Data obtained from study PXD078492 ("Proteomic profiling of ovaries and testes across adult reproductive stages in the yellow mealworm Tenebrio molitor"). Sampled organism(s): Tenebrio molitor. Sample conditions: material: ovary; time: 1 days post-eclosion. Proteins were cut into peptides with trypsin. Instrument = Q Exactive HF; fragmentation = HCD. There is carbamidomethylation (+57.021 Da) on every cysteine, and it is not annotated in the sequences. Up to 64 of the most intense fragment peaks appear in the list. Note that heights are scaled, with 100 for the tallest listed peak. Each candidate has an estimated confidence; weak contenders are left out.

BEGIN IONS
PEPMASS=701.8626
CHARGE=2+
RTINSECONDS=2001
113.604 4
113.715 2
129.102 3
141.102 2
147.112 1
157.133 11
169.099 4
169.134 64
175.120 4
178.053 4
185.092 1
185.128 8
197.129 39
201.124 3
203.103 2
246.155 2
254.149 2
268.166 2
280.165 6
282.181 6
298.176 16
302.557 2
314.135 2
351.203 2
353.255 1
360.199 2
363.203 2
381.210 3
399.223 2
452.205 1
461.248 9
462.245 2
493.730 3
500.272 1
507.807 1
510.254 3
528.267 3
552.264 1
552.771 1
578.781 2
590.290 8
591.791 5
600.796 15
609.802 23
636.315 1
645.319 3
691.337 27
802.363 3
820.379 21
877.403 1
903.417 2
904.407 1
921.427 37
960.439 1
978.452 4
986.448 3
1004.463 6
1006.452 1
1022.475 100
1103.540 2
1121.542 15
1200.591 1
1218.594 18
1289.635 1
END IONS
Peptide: IAPVTTETETNAR
Chance of being right: 0.99
Competing matches: nothing close
Formula: C58H99N17O23 | Intensity explained: 90% | Cleavages seen: 12 of 12 | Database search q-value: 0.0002 | From protein: C1 family cathepsin L11 (GEV33_011899, A0A0B5IZ56) | Residues: 86-98 | Measured neutral mass: 1401.711 Da | Residues whose order the peaks leave open: none
Explained peaks: AP-28 internal at 141.102, a2 at 157.133, AP internal at 169.099, PV-28 internal at 169.134, y1 at 175.120, TT-18 internal at 185.092, b2 at 185.128, PV internal at 197.129, VT internal at 201.124, TT internal at 203.103, y2 at 246.155, APV internal at 268.166, PVT-18 internal at 280.165, b3 at 282.181, PVT internal at 298.176, y3 at 360.199, PVTT internal at 399.223, y4 at 461.248, PVTTE internal at 528.267, y10-18^2 at 552.264, y10-18^2 M+1 at 552.771, y5 at 590.290, y11-18^2 at 600.796, y11^2 at 609.802, y12-18^2 at 636.315, y12^2 at 645.319, y6 at 691.337, y7-18 at 802.363, y7 at 820.379, y8-18 at 903.417, y8-17 at 904.407, y8 at 921.427, y9-18 at 1004.463, y9 at 1022.475, y10-18 at 1103.540, y10 at 1121.542, y11-18 at 1200.591, y11 at 1218.594, y12 at 1289.635